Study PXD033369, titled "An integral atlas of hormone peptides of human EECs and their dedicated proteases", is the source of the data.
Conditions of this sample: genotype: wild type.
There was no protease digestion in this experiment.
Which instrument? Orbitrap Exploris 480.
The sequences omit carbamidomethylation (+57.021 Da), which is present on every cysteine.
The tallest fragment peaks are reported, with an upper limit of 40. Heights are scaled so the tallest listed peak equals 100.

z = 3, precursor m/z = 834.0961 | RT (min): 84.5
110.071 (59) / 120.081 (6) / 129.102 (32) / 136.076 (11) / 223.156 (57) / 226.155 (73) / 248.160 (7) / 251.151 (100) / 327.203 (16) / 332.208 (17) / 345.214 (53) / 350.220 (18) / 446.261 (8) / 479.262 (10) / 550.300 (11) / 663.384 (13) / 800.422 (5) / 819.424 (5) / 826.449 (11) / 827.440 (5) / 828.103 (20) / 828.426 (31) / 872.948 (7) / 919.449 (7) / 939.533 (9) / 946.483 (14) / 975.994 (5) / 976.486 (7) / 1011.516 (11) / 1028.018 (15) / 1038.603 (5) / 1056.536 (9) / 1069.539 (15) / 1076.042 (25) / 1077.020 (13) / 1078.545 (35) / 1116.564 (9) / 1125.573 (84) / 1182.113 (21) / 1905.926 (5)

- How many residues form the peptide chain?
  21 residues.

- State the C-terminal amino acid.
  T, threonine.

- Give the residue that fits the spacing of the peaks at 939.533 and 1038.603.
  Gap: 99.070 | Match: valine (V) | Residue mass: 99.068

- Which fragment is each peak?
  {"110.071": "imm(H)", "120.081": "imm(F)", "136.076": "imm(Y)", "223.156": "a2", "226.155": "int. PK", "248.160": "y2", "251.151": "b2", "327.203": "y3-H2O", "332.208": "b3-H2O", "345.214": "y3", "350.220": "b3", "446.261": "y4", "479.262": "b4", "550.300": "b5", "663.384": "b6", "826.449": "b7", "828.426": "parent-NH3+++", "872.948": "b15++", "919.449": "y15++", "939.533": "b8", "946.483": "b16++", "975.994": "y16++", "1011.516": "y17++", "1028.018": "b17++", "1038.603": "b9", "1069.539": "b18-H2O++", "1076.042": "y18++", "1078.545": "b18++", "1125.573": "y19++", "1182.113": "y20++"}

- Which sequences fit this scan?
  HLVEALYLVCGERGFFYTPKT (99%)

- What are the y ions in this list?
  y2, y3, y4, y15, y16, y17, y18, y19 and y20.

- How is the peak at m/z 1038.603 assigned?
  m/z 1038.603 corresponds to b9, i.e. the first 9 residues (HLVEALYLV), charge 1+.

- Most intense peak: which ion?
  At m/z 251.151: b2, corresponding to the first 2 residues (HL), charge 1+.